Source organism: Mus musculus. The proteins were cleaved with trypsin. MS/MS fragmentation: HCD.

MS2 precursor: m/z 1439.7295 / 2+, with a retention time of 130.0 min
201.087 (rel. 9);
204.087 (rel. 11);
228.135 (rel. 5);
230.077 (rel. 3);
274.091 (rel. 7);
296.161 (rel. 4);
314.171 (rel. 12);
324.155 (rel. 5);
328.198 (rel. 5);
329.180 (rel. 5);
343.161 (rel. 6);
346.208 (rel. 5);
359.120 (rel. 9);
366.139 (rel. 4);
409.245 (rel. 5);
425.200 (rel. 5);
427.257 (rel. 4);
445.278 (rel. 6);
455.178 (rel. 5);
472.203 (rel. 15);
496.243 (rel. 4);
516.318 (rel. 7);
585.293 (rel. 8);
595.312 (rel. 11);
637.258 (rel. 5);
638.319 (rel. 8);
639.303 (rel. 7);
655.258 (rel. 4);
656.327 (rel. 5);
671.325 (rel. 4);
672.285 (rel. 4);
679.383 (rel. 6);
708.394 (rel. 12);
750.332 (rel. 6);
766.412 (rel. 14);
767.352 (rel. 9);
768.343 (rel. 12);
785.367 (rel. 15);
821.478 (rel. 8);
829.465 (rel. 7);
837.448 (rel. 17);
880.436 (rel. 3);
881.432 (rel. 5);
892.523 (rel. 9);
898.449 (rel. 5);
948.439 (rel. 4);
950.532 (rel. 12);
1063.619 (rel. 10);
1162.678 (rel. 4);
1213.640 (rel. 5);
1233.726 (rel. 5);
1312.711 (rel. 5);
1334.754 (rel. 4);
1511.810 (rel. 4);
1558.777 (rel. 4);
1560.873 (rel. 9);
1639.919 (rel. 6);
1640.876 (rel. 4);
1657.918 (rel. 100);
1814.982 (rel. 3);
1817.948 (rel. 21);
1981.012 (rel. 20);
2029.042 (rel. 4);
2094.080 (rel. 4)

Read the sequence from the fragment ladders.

Precursor record: m/z 1439.7295 | charge 2+ | neutral mass 2877.444 Da.

Beginning at water plus a proton (19.018), read the y ions from the C-terminus:
y? 346.208: +327.190 = a stretch that the mass alone does not identify
y? 445.278: +99.070 = V
y? 516.318: +71.040 = A
y? 679.383: +163.065 = Y
y? 766.412: +87.029 = S
y? 837.448: +71.036 = A
y? 950.532: +113.084 = L/I
y? 1063.619: +113.087 = L/I
y? 1162.678: +99.059 = V
y? 1233.726: +71.048 = A
y? 1334.754: +101.028 = T
y? 1657.918: +323.164 = a stretch that the mass alone does not identify
y? 1817.948: +160.030 = C(+57.02)
y? 1981.012: +163.064 = Y
y? 2094.080: +113.068 = L/I
Last y ion to whole peptide (MH+): 784.37 = a stretch that the mass alone does not identify

Reading the b ions from the N-terminus, with a proton (1.007) as the start:
b2 201.087: +200.080 = possibly A + E
b3 314.171: +113.084 = L/I
b4 427.257: +113.086 = L/I
b6 656.327: +229.070 = possibly D + N
b7 785.367: +129.040 = E
b8 898.449: +113.082 = L/I

Result: <200.080>LL<229.070>ELYC(cam)<323.164>TAVLLASYAV<327.190>, incomplete where a mass is shown. Any L could be I.

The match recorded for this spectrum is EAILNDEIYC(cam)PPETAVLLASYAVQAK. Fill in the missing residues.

EA weighs 200.080, for the gap of 200.080.
ND weighs 229.070, for the gap of 229.070.
PPE weighs 323.148, for the gap of 323.164.
QAK weighs 327.191, for the gap of 327.190.
Peptide mass: 2877.447 Da (calculated).

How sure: high, 99%
Assignments: y16 1657.918, y17 1817.948, y18 1981.012, y8 837.448, int. LNDE 472.203, b7 785.367, y7 766.412, y9 950.532, b7-NH3 768.343, b3 314.171, int. PPETAV 595.312, y10 1063.619, b7-H2O 767.352, y15 1560.873, b2 201.087, int. NDE 359.120, b6-H2O 638.319, b6-NH3 639.303, y16²⁺ 829.465, y5 516.318, y16-H2O 1639.919, int. LND 343.161, y4 445.278, y6 679.383, int. PPE 324.155, y3-NH3 329.180, b6 656.327, b8 898.449, int. LN 228.135, y3-H2O 328.198, b4-H2O 409.245, y12 1233.726, y3 346.208, b8-NH3 881.432, int. PPETA 496.243, y11 1162.678, y13 1334.754, y19 2094.080, b4 427.257, y16-NH3 1640.876, b3-H2O 296.161, int. ND 230.077, b8-H2O 880.436